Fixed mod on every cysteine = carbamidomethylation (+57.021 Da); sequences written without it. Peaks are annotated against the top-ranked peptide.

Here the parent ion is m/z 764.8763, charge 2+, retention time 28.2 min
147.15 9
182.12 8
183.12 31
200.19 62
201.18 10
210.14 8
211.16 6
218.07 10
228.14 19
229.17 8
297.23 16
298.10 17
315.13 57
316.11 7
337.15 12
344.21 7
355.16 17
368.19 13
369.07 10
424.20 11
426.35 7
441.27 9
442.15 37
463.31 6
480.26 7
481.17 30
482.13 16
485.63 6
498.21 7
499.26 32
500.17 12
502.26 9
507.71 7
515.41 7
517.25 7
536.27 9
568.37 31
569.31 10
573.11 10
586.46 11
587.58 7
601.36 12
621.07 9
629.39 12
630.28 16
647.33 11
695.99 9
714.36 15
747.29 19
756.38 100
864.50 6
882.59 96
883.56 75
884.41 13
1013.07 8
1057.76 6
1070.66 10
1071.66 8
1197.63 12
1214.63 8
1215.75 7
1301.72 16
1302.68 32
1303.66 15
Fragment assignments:
- y1, 147.15
- y2, 218.07
- y5, 515.41
- y6, 586.46
- y8, 714.36
- y10, 882.59
- y12, 1070.66
- y15, 1301.72
- b2, 228.14
- b7, 647.33
- y4-H2O, 426.35
- y6-H2O, 568.37
- y10-H2O, 864.50
- b2-H2O, 210.14
- b4-NH3, 355.16
- b5-H2O, 441.27
- b6-NH3, 499.26
- b7-H2O, 629.39
- b7-NH3, 630.28
- a2, 200.19
- a4, 344.21
- b3-H2O or y3-H2O, 297.23
- b3-NH3 or y3-NH3, 298.10
- y3 or b3, 315.13
- b5-NH3 or y10 2+, 442.15
- y14-NH3 or b14-NH3, 1197.63
- b6-NH3 iso1, 500.17
- y12 iso1, 1071.66
Suggested sequence: QVSGSGMPAGAAAEPAK [high]
Mods: none
Elemental formula: C63H105N19O23S
Calculated monoisotopic mass: 1527.7351 Da
Explained intensity: 50%
Stretches of unproven order: Q1-V2, S3-S5, G6-M7, P8-A9, G10-A11, A13-P15

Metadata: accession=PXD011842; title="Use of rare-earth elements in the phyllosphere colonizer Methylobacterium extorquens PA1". Taxon: Methylorubrum extorquens PA1. Recorded for this sample: strain: PA1; material: bacterial cells. Peptides were generated by digestion with trypsin. The instrument was Orbitrap Fusion, and the fragmentation method was HCD. MS2 resolution: low (0.5 m/z tolerance).